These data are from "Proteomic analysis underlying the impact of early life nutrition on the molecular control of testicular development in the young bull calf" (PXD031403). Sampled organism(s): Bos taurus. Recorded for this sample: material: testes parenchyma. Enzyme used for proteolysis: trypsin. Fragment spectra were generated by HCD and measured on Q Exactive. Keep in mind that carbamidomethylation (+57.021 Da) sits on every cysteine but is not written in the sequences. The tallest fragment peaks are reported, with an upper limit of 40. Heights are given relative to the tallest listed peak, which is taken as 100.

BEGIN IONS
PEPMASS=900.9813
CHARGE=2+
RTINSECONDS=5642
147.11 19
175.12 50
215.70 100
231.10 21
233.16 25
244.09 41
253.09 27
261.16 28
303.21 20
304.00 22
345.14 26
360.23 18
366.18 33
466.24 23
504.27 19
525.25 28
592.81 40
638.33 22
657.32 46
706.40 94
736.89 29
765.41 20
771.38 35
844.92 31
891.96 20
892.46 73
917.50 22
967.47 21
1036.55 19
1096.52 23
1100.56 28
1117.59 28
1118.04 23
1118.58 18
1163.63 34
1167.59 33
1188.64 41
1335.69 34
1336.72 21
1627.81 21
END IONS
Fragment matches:
y1: 147.11
y4: 504.27
y8: 917.50
y10: 1117.59
y11: 1188.64
y12: 1335.69
y13(2+): 736.89
b4: 466.24
b7: 771.38
y10-17: 1100.56
parent-18(2+): 891.96
parent-17(2+): 892.46
Hits:
* NLTHFASLSQVVDELK: high
Calculated monoisotopic mass: 1799.9418 Da
Error: +3.5 ppm
Share of listed intensity explained: 29%
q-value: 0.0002
Protein match: EPM2A interacting protein 1 (EPM2AIP1, A0AAA9T2N9)
Residues: 431-446
Neutral mass: 1799.948 Da
Order not fixed by the main ion series: N1-T3, S9-V12, D13-L15